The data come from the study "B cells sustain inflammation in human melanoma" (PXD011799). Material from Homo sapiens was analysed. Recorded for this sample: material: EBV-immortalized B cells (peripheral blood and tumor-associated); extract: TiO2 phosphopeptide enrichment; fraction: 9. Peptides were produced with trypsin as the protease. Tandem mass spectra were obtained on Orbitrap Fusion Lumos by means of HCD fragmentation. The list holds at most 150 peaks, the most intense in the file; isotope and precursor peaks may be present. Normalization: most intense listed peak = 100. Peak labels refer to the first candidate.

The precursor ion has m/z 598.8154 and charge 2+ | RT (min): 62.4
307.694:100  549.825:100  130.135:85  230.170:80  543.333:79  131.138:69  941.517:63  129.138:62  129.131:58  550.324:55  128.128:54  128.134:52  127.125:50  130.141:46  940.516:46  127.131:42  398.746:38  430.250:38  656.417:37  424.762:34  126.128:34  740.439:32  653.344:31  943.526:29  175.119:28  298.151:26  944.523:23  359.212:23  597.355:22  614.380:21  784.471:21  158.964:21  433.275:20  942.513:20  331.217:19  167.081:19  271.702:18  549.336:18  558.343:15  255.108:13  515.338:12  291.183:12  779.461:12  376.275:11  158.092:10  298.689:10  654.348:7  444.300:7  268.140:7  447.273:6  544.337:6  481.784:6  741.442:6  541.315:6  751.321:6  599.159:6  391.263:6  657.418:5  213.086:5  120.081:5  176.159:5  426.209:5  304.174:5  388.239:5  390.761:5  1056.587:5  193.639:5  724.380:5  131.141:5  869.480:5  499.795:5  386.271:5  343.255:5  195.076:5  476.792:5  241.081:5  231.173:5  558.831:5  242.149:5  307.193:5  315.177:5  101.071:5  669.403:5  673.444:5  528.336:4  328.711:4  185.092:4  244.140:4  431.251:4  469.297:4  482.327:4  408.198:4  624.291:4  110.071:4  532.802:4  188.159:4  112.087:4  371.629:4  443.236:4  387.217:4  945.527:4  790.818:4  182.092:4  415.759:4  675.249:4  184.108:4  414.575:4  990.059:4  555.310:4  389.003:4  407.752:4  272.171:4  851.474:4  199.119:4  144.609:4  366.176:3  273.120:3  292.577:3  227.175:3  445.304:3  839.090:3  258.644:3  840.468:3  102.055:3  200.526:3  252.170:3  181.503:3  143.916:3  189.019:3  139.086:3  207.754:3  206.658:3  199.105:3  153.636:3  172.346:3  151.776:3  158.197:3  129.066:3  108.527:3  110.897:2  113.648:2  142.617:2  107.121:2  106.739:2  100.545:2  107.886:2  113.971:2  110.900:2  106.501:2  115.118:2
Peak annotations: 101.07 [immonium Q]; 102.06 [immonium E]; 112.09 [immonium R-NH3]; 126.13 [reporter]; 127.13 [reporter]; 127.13 [reporter]; 128.13 [reporter]; 128.13 [reporter]; 129.13 [reporter]; 129.14 [reporter]; 130.14 [reporter]; 130.14 [reporter]; 131.14 [reporter]; 131.14 [reporter]; 158.09 [y1-NH3]; 175.12 [y1]; 230.17 [whole tag]; 231.17 [whole tag isotope]; 244.14 [y2-H3PO4]; 315.18 [y3-H3PO4]; 331.22 [a1]; 359.21 [b1]; 430.25 [b2]; 431.25 [b2 isotope]; 443.24 [y4-H3PO4]; 515.34 [a3]; 543.33 [b3]; 544.34 [b3 isotope]; 549.83 [precursor-H3PO4(2+)]; 550.32 [precursor-H3PO4(2+) isotope]; 656.42 [b4]; 657.42 [b4 isotope]; 669.40 [y6-H3PO4]; 740.44 [y7-H3PO4]; 741.44 [y7-H3PO4 isotope]; 784.47 [b5]
First choice: (tmt)-EALLQAS(ph)R
Reliability: very high
Molecular formula: C45[13C]4H87N13[15N]O18P
Precursor mass error: -0.2 ppm
Explained intensity: 54%
Organism: Homo sapiens
Observed mass: 1195.616 Da
Order not fixed by the main ion series: A6-S7